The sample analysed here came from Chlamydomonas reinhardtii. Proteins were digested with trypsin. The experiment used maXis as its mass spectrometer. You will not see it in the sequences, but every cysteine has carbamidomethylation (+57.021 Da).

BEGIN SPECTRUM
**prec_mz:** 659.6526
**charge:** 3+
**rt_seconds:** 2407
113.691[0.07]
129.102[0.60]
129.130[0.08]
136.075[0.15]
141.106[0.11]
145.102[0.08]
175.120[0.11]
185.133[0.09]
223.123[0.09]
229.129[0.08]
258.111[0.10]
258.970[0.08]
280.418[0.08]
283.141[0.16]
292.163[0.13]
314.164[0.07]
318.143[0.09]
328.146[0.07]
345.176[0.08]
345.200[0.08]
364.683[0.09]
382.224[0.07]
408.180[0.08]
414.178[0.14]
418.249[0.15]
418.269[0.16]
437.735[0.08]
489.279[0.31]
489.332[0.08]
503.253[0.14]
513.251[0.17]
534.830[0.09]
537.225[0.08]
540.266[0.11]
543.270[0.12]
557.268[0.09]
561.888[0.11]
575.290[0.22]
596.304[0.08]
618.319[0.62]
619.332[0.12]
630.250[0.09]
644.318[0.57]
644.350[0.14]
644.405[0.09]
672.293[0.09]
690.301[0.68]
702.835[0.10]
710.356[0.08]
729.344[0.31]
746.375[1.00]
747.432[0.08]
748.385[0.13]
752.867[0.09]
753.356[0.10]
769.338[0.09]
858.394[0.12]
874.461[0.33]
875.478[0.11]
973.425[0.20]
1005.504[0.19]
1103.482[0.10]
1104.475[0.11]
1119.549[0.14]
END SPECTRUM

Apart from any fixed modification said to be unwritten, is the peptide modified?
Yes, this peptide carries cyclisation to pyroglutamate on the N-terminus.

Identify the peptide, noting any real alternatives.
[Gln->pyro-Glu]-QAYKTDPANMKQEAATAR, probability 99%

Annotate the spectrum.
136.08 imm Y | 175.12 y1+ | 229.13 y2-NH3+ | 283.14 int(PAN) | 292.16 int(YK) | 318.14 a3+ | 345.18 int(KTD) | 364.68 y7-H2O++ | 414.18 int(PANM) | 418.25 y4+ | 437.74 y8++ | 489.28 y5+ | 503.25 y9++ | 557.27 b5-H2O+ | 575.29 b5+ | 618.32 y6+ | 644.32 y12++ | 672.29 b6-H2O+ | 690.30 b6+ | 729.34 y7-NH3+ | 746.38 y7+ | 769.34 b7-H2O+ | 858.39 b8+ | 874.46 y8+ | 1005.50 y9+ | 1103.48 b10+ | 1104.48 b10+ M+1 | 1119.55 y10+

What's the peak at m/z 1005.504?
m/z 1005.504 is labelled y9+, which refers to the last 9 residues (MKQEAATAR), charge 1+.